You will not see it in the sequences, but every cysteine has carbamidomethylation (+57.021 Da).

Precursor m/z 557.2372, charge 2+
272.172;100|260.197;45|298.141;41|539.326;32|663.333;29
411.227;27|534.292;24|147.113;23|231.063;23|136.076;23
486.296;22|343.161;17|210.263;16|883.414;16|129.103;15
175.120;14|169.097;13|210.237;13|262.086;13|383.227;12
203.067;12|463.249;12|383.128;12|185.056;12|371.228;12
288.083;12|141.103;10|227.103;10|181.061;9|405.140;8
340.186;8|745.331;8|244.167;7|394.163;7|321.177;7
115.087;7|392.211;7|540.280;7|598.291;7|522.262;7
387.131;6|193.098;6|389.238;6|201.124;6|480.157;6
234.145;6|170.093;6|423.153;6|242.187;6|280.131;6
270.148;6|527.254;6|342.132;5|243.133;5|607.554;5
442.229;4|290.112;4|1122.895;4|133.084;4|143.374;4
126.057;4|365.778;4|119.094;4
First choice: DDGYEAAASSK
Probability: 99%
Competing matches: none
Chemical formula: C45H68N12O21
Monoisotopic mass: 1112.4622 Da
Precursor mass error: -2.1 ppm
Share of listed intensity explained: 28%
Cleavages seen: 9 of 10
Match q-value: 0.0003
Protein's organism: Homo sapiens
Measured neutral mass: 1112.460 Da
Order not shown by the fragments: none
Fragment ions:
272.172;100 [?]|260.197;45 [?]|298.141;41 [?]|539.326;32 [?]|663.333;29 [y_7]
411.227;27 [?]|534.292;24 [y_6]|147.113;23 [y_1]|231.063;23 [b_2]|136.076;23 [imm Y]
486.296;22 [?]|343.161;17 [EAAA internal]|210.263;16 [?]|883.414;16 [y_9]|129.103;15 [y_1-H2O]
175.120;14 [?]|169.097;13 [?]|210.237;13 [?]|262.086;13 [?]|383.227;12 [?]
203.067;12 [a_2]|463.249;12 [y_5]|383.128;12 [?]|185.056;12 [?]|371.228;12 [?]
288.083;12 [b_3]|141.103;10 [?]|227.103;10 [?]|181.061;9 [?]|405.140;8 [?]
340.186;8 [?]|745.331;8 [?]|244.167;7 [?]|394.163;7 [?]|321.177;7 [y_3]
115.087;7 [?]|392.211;7 [y_4]|540.280;7 [?]|598.291;7 [?]|522.262;7 [?]
387.131;6 [?]|193.098;6 [?]|389.238;6 [?]|201.124;6 [?]|480.157;6 [?]
234.145;6 [y_2]|170.093;6 [?]|423.153;6 [?]|242.187;6 [?]|280.131;6 [?]
270.148;6 [?]|527.254;6 [?]|342.132;5 [?]|243.133;5 [?]|607.554;5 [?]
442.229;4 [?]|290.112;4 [?]|1122.895;4 [?]|133.084;4 [?]|143.374;4 [?]
126.057;4 [?]|365.778;4 [?]|119.094;4 [?]

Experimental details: The analysed material came from Homo sapiens. Peptides were produced with trypsin as the protease. Note that the data were acquired on LTQ Orbitrap with HCD fragmentation.